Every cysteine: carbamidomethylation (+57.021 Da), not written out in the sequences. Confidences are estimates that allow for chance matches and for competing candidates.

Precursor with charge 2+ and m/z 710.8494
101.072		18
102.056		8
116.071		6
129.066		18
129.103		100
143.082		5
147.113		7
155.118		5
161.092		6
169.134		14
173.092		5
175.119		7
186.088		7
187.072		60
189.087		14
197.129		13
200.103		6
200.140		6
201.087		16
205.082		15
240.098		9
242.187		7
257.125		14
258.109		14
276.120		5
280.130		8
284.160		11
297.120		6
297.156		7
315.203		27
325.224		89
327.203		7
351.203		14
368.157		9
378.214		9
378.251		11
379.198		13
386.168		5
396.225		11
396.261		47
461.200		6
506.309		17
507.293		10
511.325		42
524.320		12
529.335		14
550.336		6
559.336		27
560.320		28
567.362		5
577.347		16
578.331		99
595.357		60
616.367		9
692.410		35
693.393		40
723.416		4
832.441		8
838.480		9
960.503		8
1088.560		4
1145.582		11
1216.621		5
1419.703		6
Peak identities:
187.072	y2-18
511.325	b5-18
315.203	int. KVS
101.072	immonium Q
205.082	y2
257.125	int. QGA
529.335	b5
258.109	y3-18
189.087	b2
284.160	b3-18
1145.582	b11
616.367	b6
368.157	int. EQQ-18
102.056	immonium E
960.503	b9
832.441	b8
461.200	y5
161.092	a2
276.120	y3
386.168	int. EQQ
1216.621	b12
1088.560	b10
Likeliest peptide: STLKVSSEQQGAEG (very strong, 99%)
PTMs: none
Precursor error: +0.1 ppm
Intensity explained: 28%
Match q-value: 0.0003
Protein's organism: Mus musculus
Stretches of unproven order: S1-T2, L3-V5, S7-E8, E13-G14

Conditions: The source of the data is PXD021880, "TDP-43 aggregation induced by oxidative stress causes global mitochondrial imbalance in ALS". The biological source of the sample is Mus musculus. The protease used was trypsin. Analysis was carried out on Q Exactive HF. Charge deconvolution was applied to those fragments whose charge was readable.